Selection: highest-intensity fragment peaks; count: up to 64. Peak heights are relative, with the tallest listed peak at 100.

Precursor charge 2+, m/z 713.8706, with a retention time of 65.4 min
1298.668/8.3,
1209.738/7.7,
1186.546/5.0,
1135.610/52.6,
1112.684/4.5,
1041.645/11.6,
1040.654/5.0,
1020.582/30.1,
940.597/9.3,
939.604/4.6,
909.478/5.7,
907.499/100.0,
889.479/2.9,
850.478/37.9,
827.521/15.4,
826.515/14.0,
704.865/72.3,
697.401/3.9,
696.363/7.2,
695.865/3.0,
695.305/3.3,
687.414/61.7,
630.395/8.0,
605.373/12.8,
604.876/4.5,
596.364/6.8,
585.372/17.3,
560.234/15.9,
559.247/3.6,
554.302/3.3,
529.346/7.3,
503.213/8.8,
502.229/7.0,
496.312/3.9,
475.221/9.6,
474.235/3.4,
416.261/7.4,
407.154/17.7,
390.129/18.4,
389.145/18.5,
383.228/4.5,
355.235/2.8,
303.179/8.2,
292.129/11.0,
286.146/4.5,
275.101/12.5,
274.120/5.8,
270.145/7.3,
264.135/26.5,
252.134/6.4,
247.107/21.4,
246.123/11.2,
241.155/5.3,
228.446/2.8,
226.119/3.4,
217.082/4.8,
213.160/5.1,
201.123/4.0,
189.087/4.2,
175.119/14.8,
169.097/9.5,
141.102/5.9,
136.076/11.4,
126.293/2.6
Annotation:
175.119  y1 +R
303.179  y2 +Q
416.261  y3 +L
529.346  y4 +L
630.395  y5 +T
687.414  y6 +G
850.478  y7 +Y
907.499  y8 +G
1020.582  y9 +L
1135.610  y10 +D
1298.668  y11 +Y
292.129  b2 +QY
407.154  b3 +D
274.120  b2-H2O
275.101  b2-NH3
389.145  b3-H2O
390.129  b3-NH3
502.229  b4-H2O
503.213  b4-NH3
559.247  b5-H2O
560.234  b5-NH3
264.135  a2
704.865  precursor-H2O^2
355.235  int. LLQ
136.076  Y immonium
Rank 1: QYDLGYGTLLQR (prob. 0.99)
PTMs: none
Chemical formula: C64H99N17O20
Monoisotopic mass: 1425.7252 Da
Precursor mass error: +1.0 ppm
Intensity explained: 68%
Cleavages seen: 11 of 11
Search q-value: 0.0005
Protein: Plasminogen receptor (KT) (Plgrkt, D4ACN8)
Species: Rattus norvegicus

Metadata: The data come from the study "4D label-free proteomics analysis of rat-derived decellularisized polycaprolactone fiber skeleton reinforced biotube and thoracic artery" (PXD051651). organism=Rattus norvegicus. Conditions of this sample: material: decellularized polycaprolactone fiber reinforced biotube. Digestion enzyme: trypsin. Instrument used: Orbitrap Fusion. Fragmentation used: HCD.